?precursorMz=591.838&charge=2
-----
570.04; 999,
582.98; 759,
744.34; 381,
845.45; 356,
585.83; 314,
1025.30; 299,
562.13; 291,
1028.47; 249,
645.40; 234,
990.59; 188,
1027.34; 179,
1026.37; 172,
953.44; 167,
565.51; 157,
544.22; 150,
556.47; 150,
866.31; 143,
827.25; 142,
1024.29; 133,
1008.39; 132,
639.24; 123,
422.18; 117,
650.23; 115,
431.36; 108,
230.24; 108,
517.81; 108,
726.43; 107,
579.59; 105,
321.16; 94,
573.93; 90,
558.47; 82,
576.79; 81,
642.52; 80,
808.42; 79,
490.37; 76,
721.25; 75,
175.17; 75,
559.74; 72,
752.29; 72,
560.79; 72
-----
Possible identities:
- [TMT6plex]-SNITVTYR - confident, 99%
Formula: C49[13C]4H88N13[15N]O16 | Theoretical neutral mass: 1181.6607 Da | Explained intensity: 41% | Bond coverage: 7 of 7 | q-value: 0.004 | Protein match: Small nuclear ribonucleoprotein Sm D3 (Snrpd3, P62320) | Residues: 44-51 | Species: Mus musculus | Measured neutral mass: 1181.661 Da | Termini: one end was not made by the enzyme | Stretches of unproven order: none
Assignments:
mz,ion
175.17,y1
639.24,y5
752.29,y6
866.31,y7
431.36,b2
544.22,b3
645.40,b4
744.34,b5
845.45,b6
1008.39,b7
422.18,y3-NH3
726.43,b5-H2O
827.25,b6-H2O
990.59,b7-H2O
582.98,precursor-H2O(2+)

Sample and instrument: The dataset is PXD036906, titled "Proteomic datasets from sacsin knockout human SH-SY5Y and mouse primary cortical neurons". The sample was taken from Mus musculus. Lysates acetone precipitated, reduced, alkylated, trypsin digested, TMT labelled and mixed, high pH reversed-phase fractionated into 24 concatenated fractions; nanoLC C18 on Orbitrap Fusion Lumos in SPS-MS3 mode. The proteins were cleaved with trypsin. Ion dissociation was performed by CID. Fragment m/z values are accurate only to about 0.5.